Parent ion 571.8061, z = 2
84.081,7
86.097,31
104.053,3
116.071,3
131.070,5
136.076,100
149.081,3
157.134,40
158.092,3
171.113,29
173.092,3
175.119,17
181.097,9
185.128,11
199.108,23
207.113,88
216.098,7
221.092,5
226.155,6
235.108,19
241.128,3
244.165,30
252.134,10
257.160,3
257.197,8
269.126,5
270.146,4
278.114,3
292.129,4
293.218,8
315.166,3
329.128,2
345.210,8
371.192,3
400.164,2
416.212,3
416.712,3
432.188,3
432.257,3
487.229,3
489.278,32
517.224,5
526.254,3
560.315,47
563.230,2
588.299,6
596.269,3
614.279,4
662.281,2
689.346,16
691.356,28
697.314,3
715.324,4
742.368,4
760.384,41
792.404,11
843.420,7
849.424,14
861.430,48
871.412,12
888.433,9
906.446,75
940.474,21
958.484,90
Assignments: 244.165 = y2 +PK, 345.210 = y3 +T, 588.299 = y5 +NE, 689.346 = y6 +T, 760.384 = y7 +A, 861.430 = y8 +T, 958.484 = y9 +P, 185.128 = b2 +AL, 226.155 = y2-H2O, 742.368 = y7-H2O, 843.420 = y8-H2O, 940.474 = y9-H2O, 157.134 = a2, 252.134 = int(PTA-H2O), 270.146 = int(PTA), 371.192 = int(PTAT), 614.279 = int(PTATNE), 84.081 = imm K-NH3, 86.097 = imm L/I
Top candidate: ALPTATNETPK (secure)
Mods: none
Calculated monoisotopic mass: 1141.5979 Da
Precursor error: -0.2 ppm
Backbone bonds with an ion: 7 of 10
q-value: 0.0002
Likely co-fragmented peptide: AYGGTMAGSAVR/2 at m/z 570.78, with 175.119 = y1, 235.108 = b2, 292.129 = b3, 432.257 = y4, 489.278 = y5, 560.315 = y6, 691.356 = y7, 792.404 = y8, 849.424 = y9, 906.446 = y10

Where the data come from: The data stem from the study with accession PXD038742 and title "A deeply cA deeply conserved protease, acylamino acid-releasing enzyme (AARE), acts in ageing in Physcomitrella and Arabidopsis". Protein digestion was performed with trypsin. For these measurements the instrument was Q Exactive.